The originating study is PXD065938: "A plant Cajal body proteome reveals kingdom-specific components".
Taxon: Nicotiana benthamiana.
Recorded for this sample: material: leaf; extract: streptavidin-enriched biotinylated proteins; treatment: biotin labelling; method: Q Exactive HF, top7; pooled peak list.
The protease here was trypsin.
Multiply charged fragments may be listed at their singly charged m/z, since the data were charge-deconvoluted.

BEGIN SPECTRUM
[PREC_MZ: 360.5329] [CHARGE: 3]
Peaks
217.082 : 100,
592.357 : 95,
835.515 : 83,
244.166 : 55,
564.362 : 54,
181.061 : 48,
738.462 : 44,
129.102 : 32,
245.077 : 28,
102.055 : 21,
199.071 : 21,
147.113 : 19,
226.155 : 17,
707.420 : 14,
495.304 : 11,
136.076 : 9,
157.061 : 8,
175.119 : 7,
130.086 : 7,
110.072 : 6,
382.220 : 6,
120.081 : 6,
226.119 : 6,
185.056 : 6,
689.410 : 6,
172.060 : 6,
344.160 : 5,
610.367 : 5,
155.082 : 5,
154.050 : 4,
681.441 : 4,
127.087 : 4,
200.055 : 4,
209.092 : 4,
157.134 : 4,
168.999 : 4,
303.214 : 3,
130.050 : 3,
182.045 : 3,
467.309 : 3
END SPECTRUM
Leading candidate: DEPGARPIPK
Confidence: 0.99
Chemical formula: C47H78N14O15 | Error: -0.2 ppm | Backbone bonds with an ion: 5 of 9 | Residues whose order the peaks leave open: D1-E2, A5-I8
Fragment annotation: 102.06 -> immonium E, 127.09 -> internal PG-CO, 129.10 -> y1-H2O, 130.09 -> y1-NH3, 147.11 -> y1, 155.08 -> internal PG, 217.08 -> a2, 226.12 -> internal PGA, 226.16 -> y2-H2O, 244.17 -> y2, 245.08 -> b2, 382.22 -> internal PGAR, 592.36 -> internal PGARPI, 681.44 -> y6, 738.46 -> y7, 835.52 -> y8